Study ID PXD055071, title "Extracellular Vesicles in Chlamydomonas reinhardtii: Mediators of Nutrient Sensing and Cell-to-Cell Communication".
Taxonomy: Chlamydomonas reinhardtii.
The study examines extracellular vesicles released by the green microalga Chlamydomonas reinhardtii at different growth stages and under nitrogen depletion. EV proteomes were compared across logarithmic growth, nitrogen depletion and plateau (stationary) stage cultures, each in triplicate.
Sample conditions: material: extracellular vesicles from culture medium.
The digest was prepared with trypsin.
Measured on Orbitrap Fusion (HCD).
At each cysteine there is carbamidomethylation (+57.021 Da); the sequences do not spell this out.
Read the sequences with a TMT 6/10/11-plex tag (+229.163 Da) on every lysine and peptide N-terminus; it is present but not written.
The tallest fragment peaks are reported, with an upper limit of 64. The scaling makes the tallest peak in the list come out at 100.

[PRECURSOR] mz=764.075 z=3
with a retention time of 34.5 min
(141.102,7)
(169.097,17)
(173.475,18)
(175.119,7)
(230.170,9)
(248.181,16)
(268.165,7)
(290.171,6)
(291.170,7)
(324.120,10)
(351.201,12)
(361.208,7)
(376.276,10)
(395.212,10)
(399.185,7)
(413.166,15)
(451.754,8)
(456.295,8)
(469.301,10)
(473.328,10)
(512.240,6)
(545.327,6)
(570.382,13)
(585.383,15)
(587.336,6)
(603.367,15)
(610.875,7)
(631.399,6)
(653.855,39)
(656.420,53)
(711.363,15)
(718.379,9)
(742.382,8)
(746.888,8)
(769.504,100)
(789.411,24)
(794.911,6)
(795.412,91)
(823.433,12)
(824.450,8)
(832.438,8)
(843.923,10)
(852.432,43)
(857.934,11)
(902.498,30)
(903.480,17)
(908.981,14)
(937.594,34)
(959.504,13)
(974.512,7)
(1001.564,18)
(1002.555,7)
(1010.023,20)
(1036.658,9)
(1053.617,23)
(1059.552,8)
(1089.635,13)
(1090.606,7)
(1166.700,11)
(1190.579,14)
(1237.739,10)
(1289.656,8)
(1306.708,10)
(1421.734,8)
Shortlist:
* TQQMALVVTN[+0.9840]AANDFPALR: 0.95
Modifications: deamidation on N10; Formula: C97[13C]4H165N26[15N]O31S; Calculated mass: 2289.1990 Da; Bond coverage: 12 of 18; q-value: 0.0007; Precursor neutral mass: 2289.203 Da
Fragment assignments: y1 at 175.119, intact tag at 230.170, y4 at 456.295, b3 at 587.336, y5 at 603.367, b4 at 718.379, b5 at 789.411, y7 at 832.438, y16-NH3²⁺ at 843.923, y16²⁺ at 852.432, b6 at 902.498, y8 at 903.480, y9 at 974.512, b7 at 1001.564, y11 at 1190.579, y12 at 1289.656